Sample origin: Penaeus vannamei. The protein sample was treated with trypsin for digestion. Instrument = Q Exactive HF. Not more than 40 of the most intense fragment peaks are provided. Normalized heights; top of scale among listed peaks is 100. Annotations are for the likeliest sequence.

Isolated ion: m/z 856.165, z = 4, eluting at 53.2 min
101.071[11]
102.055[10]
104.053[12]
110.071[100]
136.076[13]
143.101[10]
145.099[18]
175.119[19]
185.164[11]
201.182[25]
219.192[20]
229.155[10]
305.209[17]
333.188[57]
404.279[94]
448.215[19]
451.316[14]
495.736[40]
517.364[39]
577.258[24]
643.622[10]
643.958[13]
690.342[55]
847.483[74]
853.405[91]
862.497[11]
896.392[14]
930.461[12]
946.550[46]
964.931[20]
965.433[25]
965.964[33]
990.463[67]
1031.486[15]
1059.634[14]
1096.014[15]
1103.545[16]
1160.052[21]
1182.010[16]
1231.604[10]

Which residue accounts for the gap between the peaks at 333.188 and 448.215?
They sit 115.027 apart, and that matches aspartate (D) (residue mass 115.027).

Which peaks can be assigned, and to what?
immonium Q = 101.071 | immonium E = 102.055 | immonium M = 104.053 | immonium H = 110.071 | immonium Y = 136.076 | y(1) = 175.119 | y(3) = 333.188 | b(1) = 404.279 | y(4) = 448.215 | y(8)^2+ = 495.736 | b(2) = 517.364 | y(5) = 577.258 | y(16)^3+ = 643.622 | y(16)^3+ 13C = 643.958 | y(6) = 690.342 | b(6) = 847.483 | y(7) = 853.405 | y(15)^2+ = 896.392 | b(15)^2+ = 930.461 | b(7) = 946.550 | y(16)^2+ = 964.931 | y(16)^2+ 13C = 965.433 | y(8) = 990.463 | b(8) = 1059.634 | b(18)^2+ = 1096.014 | y(9) = 1103.545 | b(19)^2+ = 1160.052 | y(20)^2+ = 1182.010 | y(10) = 1231.604

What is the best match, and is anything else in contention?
{"(+304.21)-VIGTGDVLSESMHDNAMEQIHYLEDASR": "99%"}

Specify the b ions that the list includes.
b1, b2, b6, b7, b8, b15, b18 and b19.